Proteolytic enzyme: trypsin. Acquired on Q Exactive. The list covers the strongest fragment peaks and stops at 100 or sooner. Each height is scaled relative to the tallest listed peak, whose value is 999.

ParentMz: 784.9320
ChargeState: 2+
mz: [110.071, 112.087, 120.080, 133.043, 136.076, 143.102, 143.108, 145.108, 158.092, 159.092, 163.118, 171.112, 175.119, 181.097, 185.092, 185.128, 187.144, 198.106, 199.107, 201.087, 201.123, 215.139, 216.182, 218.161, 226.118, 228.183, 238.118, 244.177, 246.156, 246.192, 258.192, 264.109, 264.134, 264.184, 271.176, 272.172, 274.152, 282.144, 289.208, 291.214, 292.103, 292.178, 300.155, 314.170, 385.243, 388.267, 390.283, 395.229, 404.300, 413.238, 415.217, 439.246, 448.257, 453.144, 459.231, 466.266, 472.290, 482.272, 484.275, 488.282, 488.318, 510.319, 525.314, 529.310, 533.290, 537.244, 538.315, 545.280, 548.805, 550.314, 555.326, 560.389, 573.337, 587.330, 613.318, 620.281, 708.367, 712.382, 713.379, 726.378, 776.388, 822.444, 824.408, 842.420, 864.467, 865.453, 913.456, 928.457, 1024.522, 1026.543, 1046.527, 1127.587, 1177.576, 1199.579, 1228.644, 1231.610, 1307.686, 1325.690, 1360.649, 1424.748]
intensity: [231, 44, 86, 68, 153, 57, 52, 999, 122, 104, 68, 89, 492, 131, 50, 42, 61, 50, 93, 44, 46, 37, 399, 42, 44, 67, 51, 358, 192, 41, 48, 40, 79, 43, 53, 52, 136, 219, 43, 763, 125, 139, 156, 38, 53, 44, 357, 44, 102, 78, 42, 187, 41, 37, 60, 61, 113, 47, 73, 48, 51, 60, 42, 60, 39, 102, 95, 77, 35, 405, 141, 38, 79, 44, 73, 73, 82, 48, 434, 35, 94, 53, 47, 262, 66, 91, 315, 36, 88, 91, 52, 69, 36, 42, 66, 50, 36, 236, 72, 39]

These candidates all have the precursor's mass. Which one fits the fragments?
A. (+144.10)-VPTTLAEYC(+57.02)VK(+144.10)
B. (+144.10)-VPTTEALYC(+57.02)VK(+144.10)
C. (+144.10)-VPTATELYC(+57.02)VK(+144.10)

Choose A, (+144.10)-VPTTLAEYC(+57.02)VK(+144.10).

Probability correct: 99%
Peak labels: 291.214 -> y1, 390.283 -> y2, 550.314 -> y3, 713.379 -> y4, 842.420 -> y5, 913.456 -> y6, 1026.543 -> y7, 1127.587 -> y8, 1228.644 -> y9, 1325.690 -> y10, 244.177 -> b1, 533.290 -> y3-NH3, 824.408 -> y5-H2O, 1307.686 -> y10-H2O, 525.314 -> b4-H2O, 216.182 -> a1, 282.144 -> int(PTT-H2O), 300.155 -> int(PTT), 314.170 -> int(LAE), 413.238 -> int(PTTL), 415.217 -> int(TLAE), 453.144 -> int(EYC(+57.02)), 484.275 -> int(PTTLA), 613.318 -> int(PTTLAE), 133.043 -> imm(C(cam)), 136.076 -> imm(Y), 145.108 -> intact tag